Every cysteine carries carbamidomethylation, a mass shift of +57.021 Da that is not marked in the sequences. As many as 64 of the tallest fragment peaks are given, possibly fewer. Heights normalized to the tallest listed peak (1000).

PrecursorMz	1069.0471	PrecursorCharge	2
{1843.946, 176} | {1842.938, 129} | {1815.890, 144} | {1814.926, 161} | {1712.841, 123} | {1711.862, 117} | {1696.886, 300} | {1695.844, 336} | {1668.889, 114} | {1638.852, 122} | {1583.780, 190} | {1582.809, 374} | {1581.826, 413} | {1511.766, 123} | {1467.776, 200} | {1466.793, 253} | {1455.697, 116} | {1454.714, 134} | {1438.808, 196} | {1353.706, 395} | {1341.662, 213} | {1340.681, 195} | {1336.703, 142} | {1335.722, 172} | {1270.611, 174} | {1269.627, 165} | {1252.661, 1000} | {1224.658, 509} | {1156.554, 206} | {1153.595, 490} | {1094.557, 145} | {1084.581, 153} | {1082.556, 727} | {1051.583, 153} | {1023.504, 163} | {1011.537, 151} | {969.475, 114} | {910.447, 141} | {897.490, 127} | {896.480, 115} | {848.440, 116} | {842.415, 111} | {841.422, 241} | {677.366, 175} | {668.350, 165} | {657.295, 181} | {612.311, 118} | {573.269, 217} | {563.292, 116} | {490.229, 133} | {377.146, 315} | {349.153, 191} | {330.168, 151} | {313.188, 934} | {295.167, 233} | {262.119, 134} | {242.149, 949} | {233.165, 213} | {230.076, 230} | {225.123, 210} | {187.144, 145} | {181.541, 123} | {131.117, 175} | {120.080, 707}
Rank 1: IQAIAENRADAVTLDGGFIY
Confidence in the match: firm
Next best: -
Modifications: none; Formula: C95H149N25O31; Theoretical neutral mass: 2136.0851 Da; Explained intensity: 60%; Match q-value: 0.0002; Taxon: Homo sapiens
Annotation:
{1843.946, 176} b18 M+1 | {1842.938, 129} b18 | {1815.890, 144} n/a | {1814.926, 161} n/a | {1712.841, 123} n/a | {1711.862, 117} y16 | {1696.886, 300} n/a | {1695.844, 336} b17 | {1668.889, 114} n/a | {1638.852, 122} b16 | {1583.780, 190} n/a | {1582.809, 374} n/a | {1581.826, 413} b15 | {1511.766, 123} y14 | {1467.776, 200} n/a | {1466.793, 253} b14 | {1455.697, 116} n/a | {1454.714, 134} n/a | {1438.808, 196} a14 | {1353.706, 395} b13 | {1341.662, 213} n/a | {1340.681, 195} n/a | {1336.703, 142} b13-NH3 | {1335.722, 172} b13-H2O | {1270.611, 174} n/a | {1269.627, 165} n/a | {1252.661, 1000} b12 | {1224.658, 509} n/a | {1156.554, 206} n/a | {1153.595, 490} b11 | {1094.557, 145} n/a | {1084.581, 153} n/a | {1082.556, 727} b10 | {1051.583, 153} n/a | {1023.504, 163} n/a | {1011.537, 151} n/a | {969.475, 114} n/a | {910.447, 141} n/a | {897.490, 127} b8 M+1 | {896.480, 115} b8 | {848.440, 116} b17 2+ | {842.415, 111} n/a | {841.422, 241} n/a | {677.366, 175} b13 2+ | {668.350, 165} b13-H2O 2+ | {657.295, 181} n/a | {612.311, 118} n/a | {573.269, 217} n/a | {563.292, 116} n/a | {490.229, 133} n/a | {377.146, 315} int. DGGF | {349.153, 191} n/a | {330.168, 151} int. TLD | {313.188, 934} b3 | {295.167, 233} y2 | {262.119, 134} int. GGF | {242.149, 949} b2 | {233.165, 213} n/a | {230.076, 230} int. DGG | {225.123, 210} b2-NH3 | {187.144, 145} n/a | {181.541, 123} n/a | {131.117, 175} n/a | {120.080, 707} immonium F

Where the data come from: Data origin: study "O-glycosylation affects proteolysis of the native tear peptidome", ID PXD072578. Species of origin: Homo sapiens. Conditions of this sample: material: tear fluid; extract: endogenous peptides (10 kDa filtrate). Which protease was used? None; the peptides were measured undigested. The peptide ions were fragmented by HCD; the mass spectrometer was Orbitrap Eclipse.